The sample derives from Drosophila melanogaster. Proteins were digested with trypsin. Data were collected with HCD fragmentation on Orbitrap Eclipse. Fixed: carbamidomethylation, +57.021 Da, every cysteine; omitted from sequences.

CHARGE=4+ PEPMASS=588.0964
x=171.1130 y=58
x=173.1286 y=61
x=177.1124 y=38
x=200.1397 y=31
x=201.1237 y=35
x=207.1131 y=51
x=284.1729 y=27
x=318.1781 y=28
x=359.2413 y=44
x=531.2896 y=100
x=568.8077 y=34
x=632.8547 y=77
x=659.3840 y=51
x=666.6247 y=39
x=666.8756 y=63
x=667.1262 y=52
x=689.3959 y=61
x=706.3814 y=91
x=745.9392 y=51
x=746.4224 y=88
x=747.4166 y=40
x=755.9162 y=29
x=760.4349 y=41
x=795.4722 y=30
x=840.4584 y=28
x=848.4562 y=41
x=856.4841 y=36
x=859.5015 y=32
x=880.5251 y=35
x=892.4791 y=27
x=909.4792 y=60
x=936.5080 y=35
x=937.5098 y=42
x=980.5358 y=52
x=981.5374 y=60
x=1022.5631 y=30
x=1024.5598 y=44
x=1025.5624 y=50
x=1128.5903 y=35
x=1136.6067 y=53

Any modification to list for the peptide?
No modification to report.

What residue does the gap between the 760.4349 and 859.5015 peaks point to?
The gap amounts to 99.0666; the matching residue is valine (V) at residue mass 99.0684.

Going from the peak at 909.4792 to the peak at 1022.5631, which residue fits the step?
The residue matching the gap of 113.0839 is leucine or isoleucine (L/I), residue mass 113.0841.

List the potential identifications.
YAQKVGIVLIKNLYSKGDIAR
Assignment confidence: 0.99

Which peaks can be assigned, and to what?
359.24 (y3), 531.29 (y5), 659.38 (y6), 746.42 (y7), 909.48 (y8), 1022.56 (y9), 1136.61 (y10), 568.81 (y10 2+), 632.85 (y11 2+), 689.40 (y12 2+), 745.94 (y13 2+), 795.47 (y14 2+), 880.53 (y16 2+), 760.43 (b7), 859.50 (b8), 207.11 (a2), 171.11 (int GI)

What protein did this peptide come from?
Lethal (3) 80Fj, isoform A (l(3)80Fj, Q7PLL6), residues 292 to 312.

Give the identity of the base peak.
m/z 531.2896 is due to y5, that is, the last 5 residues (GDIAR), charge 1+.

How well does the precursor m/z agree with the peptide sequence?
That is an error of -0.6 ppm, since the calculated m/z is 588.0968.